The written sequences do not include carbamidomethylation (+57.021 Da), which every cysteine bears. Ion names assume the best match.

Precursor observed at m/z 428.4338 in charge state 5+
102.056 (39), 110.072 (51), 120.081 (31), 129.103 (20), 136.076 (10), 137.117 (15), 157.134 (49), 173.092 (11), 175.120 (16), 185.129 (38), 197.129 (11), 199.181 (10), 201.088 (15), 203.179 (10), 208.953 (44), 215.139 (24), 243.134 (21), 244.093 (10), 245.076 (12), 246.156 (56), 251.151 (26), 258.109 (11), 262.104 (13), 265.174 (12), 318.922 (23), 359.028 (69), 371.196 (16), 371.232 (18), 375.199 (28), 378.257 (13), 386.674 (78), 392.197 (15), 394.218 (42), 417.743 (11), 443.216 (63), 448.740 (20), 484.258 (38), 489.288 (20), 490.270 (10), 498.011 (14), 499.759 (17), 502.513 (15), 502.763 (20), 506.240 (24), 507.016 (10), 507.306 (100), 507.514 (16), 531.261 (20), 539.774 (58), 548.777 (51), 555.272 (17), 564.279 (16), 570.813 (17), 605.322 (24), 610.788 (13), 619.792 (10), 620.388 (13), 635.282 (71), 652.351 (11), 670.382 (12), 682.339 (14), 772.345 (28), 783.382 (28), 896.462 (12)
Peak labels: 175.12 = y1 +R | 246.16 = y2 +A | 375.20 = y3 +E | 506.24 = y4 +M | 635.28 = y5 +E | 772.35 = y6 +H | 386.67 = y6++ | 443.22 = y7++ +L | 499.76 = y8++ +I | 564.28 = y9++ +E | 185.13 = b2 +LA | 570.81 = b10++ | 555.27 = y9-H2O++ | 619.79 = y10-H2O++ | 157.13 = a2 | 371.20 = internal QEL | 102.06 = imm E | 110.07 = imm H
Candidate peptides: {"LAAKKQELEEILHEMEAR": "high"}
Modifications: none
Calculated monoisotopic mass: 2137.1201 Da
Organism: Homo sapiens
Measured neutral mass: 2137.133 Da
Residues whose order the peaks leave open: L1-A2, A3-E9

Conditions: Taxon: Homo sapiens. Recorded for this sample: material: FFPE prostate tissue; extract: whole cell protein extract; method: super-SILAC spike-in, SAX fractionation, Q Exactive. Proteolysis: trypsin. Peptide fragmentation: HCD.